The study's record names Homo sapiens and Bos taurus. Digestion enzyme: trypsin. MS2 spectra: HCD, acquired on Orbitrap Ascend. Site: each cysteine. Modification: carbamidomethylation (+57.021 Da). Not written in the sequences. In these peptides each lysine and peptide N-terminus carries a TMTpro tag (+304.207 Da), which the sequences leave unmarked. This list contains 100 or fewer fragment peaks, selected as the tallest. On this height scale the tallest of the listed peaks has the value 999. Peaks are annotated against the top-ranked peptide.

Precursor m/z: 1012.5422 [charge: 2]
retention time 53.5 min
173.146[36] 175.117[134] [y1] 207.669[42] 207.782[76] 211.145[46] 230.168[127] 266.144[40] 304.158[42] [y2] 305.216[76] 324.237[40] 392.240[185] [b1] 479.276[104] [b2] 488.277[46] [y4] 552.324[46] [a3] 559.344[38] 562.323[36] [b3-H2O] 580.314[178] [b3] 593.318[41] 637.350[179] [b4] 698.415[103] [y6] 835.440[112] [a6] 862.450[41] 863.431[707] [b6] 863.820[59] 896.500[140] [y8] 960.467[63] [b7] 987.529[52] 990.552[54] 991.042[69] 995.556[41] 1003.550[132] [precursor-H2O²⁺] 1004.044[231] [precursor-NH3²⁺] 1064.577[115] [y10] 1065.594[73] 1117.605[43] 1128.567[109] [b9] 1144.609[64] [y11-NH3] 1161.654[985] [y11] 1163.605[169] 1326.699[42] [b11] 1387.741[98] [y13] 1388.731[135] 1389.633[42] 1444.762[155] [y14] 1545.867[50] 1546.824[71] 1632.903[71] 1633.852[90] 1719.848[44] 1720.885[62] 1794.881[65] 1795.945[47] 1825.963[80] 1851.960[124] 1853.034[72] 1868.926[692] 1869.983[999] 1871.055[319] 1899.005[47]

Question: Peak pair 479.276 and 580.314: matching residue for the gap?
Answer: The separation is 101.038, consistent with threonine (T) at residue mass 101.048.

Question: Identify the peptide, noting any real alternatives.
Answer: SSTGPEPPAPTPLLAER
Match probability: 99%

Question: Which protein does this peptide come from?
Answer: Serine/arginine repetitive matrix protein 2 (SRRM2, Q9UQ35, Homo sapiens), residues 357 to 373.

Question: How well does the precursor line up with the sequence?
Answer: That is an error of -10.5 ppm, since the calculated m/z is 1012.5528.

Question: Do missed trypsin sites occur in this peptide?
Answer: None present.